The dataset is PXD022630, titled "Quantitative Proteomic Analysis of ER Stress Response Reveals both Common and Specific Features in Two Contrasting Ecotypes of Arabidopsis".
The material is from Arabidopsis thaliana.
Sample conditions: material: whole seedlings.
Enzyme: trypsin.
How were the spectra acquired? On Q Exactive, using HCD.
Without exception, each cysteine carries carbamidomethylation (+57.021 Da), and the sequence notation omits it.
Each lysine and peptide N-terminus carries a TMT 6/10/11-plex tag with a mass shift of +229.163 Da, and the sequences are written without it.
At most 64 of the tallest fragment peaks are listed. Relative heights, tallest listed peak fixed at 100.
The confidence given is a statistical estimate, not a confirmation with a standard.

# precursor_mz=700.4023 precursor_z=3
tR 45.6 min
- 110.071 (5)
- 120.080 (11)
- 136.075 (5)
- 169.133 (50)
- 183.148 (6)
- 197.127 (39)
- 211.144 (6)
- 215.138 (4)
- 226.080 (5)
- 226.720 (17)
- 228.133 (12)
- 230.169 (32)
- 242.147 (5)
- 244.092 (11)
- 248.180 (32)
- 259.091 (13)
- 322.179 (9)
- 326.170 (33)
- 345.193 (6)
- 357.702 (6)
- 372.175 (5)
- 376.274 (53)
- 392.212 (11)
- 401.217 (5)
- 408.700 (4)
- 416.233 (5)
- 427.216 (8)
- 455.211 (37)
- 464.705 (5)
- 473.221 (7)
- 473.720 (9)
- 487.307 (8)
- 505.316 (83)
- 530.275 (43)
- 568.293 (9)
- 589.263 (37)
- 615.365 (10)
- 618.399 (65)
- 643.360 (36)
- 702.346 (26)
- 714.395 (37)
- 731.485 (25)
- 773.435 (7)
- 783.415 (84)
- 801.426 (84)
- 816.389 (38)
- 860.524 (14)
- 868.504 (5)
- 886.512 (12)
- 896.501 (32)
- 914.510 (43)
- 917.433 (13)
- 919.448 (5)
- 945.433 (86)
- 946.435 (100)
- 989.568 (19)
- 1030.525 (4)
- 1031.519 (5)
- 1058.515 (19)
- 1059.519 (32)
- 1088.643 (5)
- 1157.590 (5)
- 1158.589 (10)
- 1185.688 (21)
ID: DANLASIPVEELIEK
ID confidence: 0.99
Precursor mass error: -3.6 ppm
Intensity explained: 63%
Bond coverage: 14 of 14
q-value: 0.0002
Precursor neutral mass: 2098.185 Da
Annotated peaks: PV-28 internal at 169.133, IP-28 internal at 183.148, PV internal at 197.127, IP internal at 211.144, NL internal at 228.133, cleaved tag at 230.169, EE internal at 259.091, PVE internal at 326.170, b1 at 345.193, EEL internal at 372.175, y1 at 376.274, b2 at 416.233, PVEE internal at 455.211, y2-18 at 487.307, y2 at 505.316, b3 at 530.275, PVEEL internal at 568.293, a4 at 615.365, y3 at 618.399, b4 at 643.360, b5 at 714.395, y4 at 731.485, a6 at 773.435, b6-18 at 783.415, b6 at 801.426, y5 at 860.524, a7 at 886.512, b7-18 at 896.501, b7 at 914.510, y6 at 989.568, y7 at 1088.643, y8 at 1185.688